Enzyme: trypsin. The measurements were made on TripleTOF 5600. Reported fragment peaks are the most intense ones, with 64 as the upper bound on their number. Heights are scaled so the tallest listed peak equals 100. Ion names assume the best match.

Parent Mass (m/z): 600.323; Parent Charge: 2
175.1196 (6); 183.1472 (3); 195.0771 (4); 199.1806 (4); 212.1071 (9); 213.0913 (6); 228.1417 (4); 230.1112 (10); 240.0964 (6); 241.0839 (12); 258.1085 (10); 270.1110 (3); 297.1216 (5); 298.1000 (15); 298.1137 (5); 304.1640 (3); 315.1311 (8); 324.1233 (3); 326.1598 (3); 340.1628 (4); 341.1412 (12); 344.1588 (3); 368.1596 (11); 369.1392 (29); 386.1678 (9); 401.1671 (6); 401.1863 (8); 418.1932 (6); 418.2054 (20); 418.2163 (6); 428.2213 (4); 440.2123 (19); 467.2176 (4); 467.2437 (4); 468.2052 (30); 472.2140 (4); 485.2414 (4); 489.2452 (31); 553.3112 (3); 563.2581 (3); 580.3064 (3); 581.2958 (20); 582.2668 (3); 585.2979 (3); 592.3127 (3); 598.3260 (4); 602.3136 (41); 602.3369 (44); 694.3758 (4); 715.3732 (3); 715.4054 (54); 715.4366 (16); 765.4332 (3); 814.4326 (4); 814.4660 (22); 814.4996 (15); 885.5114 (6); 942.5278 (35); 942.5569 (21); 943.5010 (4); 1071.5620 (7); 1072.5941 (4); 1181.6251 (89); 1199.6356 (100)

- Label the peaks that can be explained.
  m/z 175.1196: y1
m/z 304.1640: y2
m/z 418.2054: y4
m/z 489.2452: y5
m/z 602.3369: y6
m/z 715.4054: y7
m/z 814.4660: y8
m/z 885.5114: y9
m/z 942.5278: y10
m/z 1071.5620: y11
m/z 258.1085: b2
m/z 315.1311: b3
m/z 386.1678: b4
m/z 485.2414: b5
m/z 598.3260: b6
m/z 344.1588: y3-NH3
m/z 472.2140: y5-NH3
m/z 585.2979: y6-NH3
m/z 240.0964: b2-H2O
m/z 241.0839: b2-NH3
m/z 297.1216: b3-H2O
m/z 298.1000: b3-NH3
m/z 368.1596: b4-H2O
m/z 369.1392: b4-NH3
m/z 467.2176: b5-H2O
m/z 468.2052: b5-NH3
m/z 580.3064: b6-H2O
m/z 581.2958: b6-NH3
m/z 694.3758: b7-NH3
m/z 230.1112: a2
m/z 1199.6356: precursor

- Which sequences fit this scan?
  QEGAVIIAGGER
Confidence in the match: 0.99
Alternatives: none

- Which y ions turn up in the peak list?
  y1, y2, y4, y5, y6, y7, y8, y9, y10 and y11.

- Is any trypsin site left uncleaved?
  No, none.

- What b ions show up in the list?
  b2, b3, b4, b5 and b6.

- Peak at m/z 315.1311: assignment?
  m/z 315.1311 corresponds to b3, i.e. the first 3 residues (QEG), charge 1+.